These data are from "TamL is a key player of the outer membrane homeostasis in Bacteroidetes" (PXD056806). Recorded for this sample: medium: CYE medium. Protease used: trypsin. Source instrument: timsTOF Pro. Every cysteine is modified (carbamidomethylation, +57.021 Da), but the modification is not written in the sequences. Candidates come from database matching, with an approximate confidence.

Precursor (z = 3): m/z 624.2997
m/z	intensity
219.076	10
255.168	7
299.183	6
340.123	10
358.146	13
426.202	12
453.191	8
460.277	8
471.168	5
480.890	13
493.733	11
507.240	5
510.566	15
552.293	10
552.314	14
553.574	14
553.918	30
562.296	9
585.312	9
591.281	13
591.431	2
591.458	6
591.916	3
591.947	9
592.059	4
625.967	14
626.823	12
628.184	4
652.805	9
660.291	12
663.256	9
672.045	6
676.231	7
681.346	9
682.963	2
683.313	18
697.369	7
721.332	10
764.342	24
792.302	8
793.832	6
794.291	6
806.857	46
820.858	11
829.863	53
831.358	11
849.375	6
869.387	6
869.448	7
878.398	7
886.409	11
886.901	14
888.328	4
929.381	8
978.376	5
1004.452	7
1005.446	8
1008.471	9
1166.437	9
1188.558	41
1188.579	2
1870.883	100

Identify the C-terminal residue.
K (lysine).

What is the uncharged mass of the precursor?
Result 1869.877 Da; calc: (m/z − 1.00728) × 3.

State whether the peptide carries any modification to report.
No modifications to list.

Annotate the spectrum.
340.123 → internal SHD
493.733 → b9-H2O++
552.293 → y4+
553.574 → y13+++
660.291 → b11++
681.346 → y5+
683.313 → b6+
764.342 → y12++
820.858 → y13-H2O++
829.863 → y13++
849.375 → b8-H2O+
886.409 → y14++
1004.452 → b9+
1188.558 → y9+

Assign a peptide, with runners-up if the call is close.
VLMSHDPSHWEYEIK
Est. probability: 99%